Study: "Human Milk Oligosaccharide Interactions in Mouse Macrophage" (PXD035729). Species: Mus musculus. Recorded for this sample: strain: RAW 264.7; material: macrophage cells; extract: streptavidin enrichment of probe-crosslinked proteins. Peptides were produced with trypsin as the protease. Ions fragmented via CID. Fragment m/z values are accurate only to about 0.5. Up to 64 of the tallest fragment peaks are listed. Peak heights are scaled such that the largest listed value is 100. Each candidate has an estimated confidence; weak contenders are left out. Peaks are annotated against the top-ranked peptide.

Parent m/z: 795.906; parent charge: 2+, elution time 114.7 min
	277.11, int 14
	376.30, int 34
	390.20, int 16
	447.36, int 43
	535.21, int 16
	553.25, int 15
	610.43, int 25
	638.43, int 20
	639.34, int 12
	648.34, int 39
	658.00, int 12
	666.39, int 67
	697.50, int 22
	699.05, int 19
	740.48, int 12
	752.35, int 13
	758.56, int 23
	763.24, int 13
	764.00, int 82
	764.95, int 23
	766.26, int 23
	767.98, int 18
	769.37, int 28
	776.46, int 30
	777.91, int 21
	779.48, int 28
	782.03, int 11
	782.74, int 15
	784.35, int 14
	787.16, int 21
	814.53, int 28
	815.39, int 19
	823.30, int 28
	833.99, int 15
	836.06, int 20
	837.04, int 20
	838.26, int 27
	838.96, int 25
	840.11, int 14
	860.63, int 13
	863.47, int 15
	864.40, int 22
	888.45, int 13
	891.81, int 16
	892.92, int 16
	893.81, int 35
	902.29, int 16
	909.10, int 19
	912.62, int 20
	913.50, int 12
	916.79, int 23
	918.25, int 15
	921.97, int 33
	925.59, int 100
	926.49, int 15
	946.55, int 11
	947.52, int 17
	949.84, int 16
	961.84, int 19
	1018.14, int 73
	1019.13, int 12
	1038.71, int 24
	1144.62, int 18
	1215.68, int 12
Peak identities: 277.11 [b2] | 376.30 [y1] | 447.36 [y2] | 535.21 [b4-H2O] | 553.25 [b4] | 610.43 [y3] | 638.43 [a5] | 648.34 [b5-H2O] | 658.00 [y9++] | 666.39 [b5] | 697.50 [y4] | 779.48 [b6-H2O] | 787.16 [prec-H2O++] | 925.59 [y6] | 926.49 [y6 iso1] | 1038.71 [y7] | 1144.62 [b9] | 1215.68 [b10]
Assignment: EFFEIMPSYAK(tmt)
Assignment confidence: 0.99
Close rivals: n/a
Modified residues: a TMT 6/10/11-plex tag on K11
Chemical formula: C73[13C]4H112N13[15N]O20S
Calculated mass: 1589.8003 Da
Share of listed intensity explained: 35%
Bond coverage: 7 of 10
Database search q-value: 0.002
Protein: Propionyl-CoA carboxylase beta chain, mitochondrial (Pccb, Q99MN9)
Protein positions: 330-340
Species: Mus musculus
Measured neutral mass: 1589.797 Da
Residues whose order the peaks leave open: E1-F2, F3-E4, M6-P7